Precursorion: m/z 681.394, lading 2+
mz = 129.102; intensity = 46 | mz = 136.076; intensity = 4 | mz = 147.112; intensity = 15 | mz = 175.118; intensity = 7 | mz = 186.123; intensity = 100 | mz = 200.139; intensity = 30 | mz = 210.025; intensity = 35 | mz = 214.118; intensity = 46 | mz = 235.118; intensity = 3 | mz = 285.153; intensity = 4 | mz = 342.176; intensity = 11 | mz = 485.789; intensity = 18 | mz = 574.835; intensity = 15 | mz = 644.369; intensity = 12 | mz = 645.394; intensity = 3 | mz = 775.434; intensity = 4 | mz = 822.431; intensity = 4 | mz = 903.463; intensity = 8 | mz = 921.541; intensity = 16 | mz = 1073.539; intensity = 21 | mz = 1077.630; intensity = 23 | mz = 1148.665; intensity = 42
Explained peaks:
129.102 → y1-H2O
136.076 → Imm-Y
147.112 → y1
186.123 → a2
200.139 → int. KA
214.118 → b2
285.153 → b3
342.176 → b4
574.835 → y11²⁺
645.394 → y6
921.541 → y8
1077.630 → y10
1148.665 → y11
Leading candidate: NVAGVYLKADALK (confident, 99%)
PTMs: none
Elemental formula: C62H104N16O18
Bonds covered: 6 of 12
Residues whose order the peaks leave open: N1-V2, Y6-L7, K8-L12

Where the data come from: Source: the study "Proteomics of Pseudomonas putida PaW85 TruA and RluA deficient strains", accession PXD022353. The sample was obtained from Pseudomonas putida KT2440. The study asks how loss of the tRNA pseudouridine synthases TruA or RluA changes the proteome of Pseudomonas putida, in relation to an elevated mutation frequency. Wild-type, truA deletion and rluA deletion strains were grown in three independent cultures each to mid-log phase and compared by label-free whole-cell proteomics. Sample conditions: strain: PaW85 (KT2440 isogenic); material: whole cells; genotype: truA deletion; medium: M9 glucose + casamino acids; time: mid-log phase. Enzyme used for proteolysis: trypsin. Measurements were performed with LTQ Orbitrap XL as the instrument.